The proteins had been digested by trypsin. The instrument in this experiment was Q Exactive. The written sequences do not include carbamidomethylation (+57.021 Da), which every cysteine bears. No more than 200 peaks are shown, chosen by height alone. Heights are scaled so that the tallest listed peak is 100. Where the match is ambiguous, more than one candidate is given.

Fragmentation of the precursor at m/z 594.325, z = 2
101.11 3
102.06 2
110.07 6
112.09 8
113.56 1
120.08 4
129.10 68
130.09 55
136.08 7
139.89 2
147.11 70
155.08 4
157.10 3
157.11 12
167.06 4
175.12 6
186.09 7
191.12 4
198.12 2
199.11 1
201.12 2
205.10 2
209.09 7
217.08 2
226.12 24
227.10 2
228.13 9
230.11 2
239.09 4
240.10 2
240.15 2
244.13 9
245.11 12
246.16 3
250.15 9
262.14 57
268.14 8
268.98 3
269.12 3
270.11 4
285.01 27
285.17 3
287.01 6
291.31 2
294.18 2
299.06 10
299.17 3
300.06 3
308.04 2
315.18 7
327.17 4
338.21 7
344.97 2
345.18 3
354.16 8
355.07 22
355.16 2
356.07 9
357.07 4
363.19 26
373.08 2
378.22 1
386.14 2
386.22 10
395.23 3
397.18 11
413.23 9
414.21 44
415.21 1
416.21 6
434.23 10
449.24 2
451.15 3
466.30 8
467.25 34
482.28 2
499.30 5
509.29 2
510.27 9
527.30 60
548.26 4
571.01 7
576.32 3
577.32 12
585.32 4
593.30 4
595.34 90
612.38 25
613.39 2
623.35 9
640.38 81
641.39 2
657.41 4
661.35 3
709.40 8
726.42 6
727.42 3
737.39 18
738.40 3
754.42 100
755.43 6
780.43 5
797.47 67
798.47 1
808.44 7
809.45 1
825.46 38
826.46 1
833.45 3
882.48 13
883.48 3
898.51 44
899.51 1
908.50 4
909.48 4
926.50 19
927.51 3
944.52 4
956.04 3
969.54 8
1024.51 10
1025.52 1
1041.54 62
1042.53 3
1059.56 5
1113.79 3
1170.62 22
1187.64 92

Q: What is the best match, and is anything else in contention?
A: RQEILNATDK, probability 0.99

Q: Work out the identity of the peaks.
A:
147.11: y1
262.14: y2
363.19: y3
434.23: y4
548.26: y5
661.35: y6
285.17: b2
414.21: b3
527.30: b4
640.38: b5
754.42: b6
825.46: b7
413.23: b7++
1041.54: b9
129.10: y1-H2O
130.09: y1-NH3
244.13: y2-H2O
245.11: y2-NH3
345.18: y3-H2O
416.21: y4-H2O
268.14: b2-NH3
397.18: b3-NH3
509.29: b4-H2O
510.27: b4-NH3
623.35: b5-NH3
737.39: b6-NH3
808.44: b7-NH3
908.50: b8-H2O
909.48: b8-NH3
1024.51: b9-NH3
386.22: a3
499.30: a4
612.38: a5
797.47: a7
585.32: prec-H2O++
1187.64: prec
186.09: internal NA
217.08: internal TD
228.13: internal LN
299.17: internal LNA
101.11: immonium K
102.06: immonium E
112.09: immonium R-NH3
415.21: b3 isotope
613.39: a5 isotope
641.39: b5 isotope
738.40: b6-NH3 isotope
755.43: b6 isotope
798.47: a7 isotope
809.45: b7-NH3 isotope
1025.52: b9-NH3 isotope
1042.53: b9 isotope